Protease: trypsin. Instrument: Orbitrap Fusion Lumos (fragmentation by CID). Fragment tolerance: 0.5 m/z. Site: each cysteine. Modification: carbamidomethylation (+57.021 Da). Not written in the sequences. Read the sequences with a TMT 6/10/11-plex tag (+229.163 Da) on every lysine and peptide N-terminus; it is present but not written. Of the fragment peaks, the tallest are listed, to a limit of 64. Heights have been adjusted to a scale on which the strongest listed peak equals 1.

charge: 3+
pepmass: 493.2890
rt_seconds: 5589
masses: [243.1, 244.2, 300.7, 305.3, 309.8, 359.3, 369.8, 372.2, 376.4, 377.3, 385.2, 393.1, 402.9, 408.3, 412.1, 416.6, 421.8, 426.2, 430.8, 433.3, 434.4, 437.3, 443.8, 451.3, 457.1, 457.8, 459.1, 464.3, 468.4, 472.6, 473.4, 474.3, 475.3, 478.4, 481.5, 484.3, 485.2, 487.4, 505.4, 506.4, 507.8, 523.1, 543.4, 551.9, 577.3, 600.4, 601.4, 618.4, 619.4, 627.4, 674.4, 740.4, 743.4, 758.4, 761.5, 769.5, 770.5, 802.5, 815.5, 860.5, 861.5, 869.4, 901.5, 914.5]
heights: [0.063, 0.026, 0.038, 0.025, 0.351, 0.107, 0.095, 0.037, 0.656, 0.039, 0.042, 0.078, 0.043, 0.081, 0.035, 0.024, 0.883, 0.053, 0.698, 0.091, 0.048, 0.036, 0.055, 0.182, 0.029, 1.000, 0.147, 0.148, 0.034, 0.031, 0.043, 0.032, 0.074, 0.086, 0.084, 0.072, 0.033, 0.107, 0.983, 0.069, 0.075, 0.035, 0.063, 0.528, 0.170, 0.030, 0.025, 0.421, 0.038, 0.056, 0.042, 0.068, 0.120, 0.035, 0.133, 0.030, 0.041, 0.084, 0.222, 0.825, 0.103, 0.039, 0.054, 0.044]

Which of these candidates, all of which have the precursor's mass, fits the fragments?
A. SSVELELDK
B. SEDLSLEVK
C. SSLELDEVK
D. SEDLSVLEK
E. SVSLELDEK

D (SEDLSVLEK). Matches among the b and y ions: 1 for A, 7 for B, 4 for C, 10 for D and 3 for E.

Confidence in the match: very strong
Explained peaks:
| m/z | ion |
|---|---|
| 376.4 | y1+ |
| 505.4 | y2+ |
| 618.4 | y3+ |
| 309.8 | y3++ |
| 402.9 | y5++ |
| 674.4 | b4+ |
| 761.5 | b5+ |
| 860.5 | b6+ |
| 430.8 | b6++ |
| 551.9 | b8++ |
| 600.4 | y3-H2O+ |
| 743.4 | b5-H2O+ |
| 421.8 | b6-H2O++ |
| 478.4 | b7-H2O++ |
| 359.3 | y4++ or y1-NH3+ |
| 377.3 | y1+ isotope |
| 506.4 | y2+ isotope |
| 619.4 | y3+ isotope |
| 861.5 | b6+ isotope |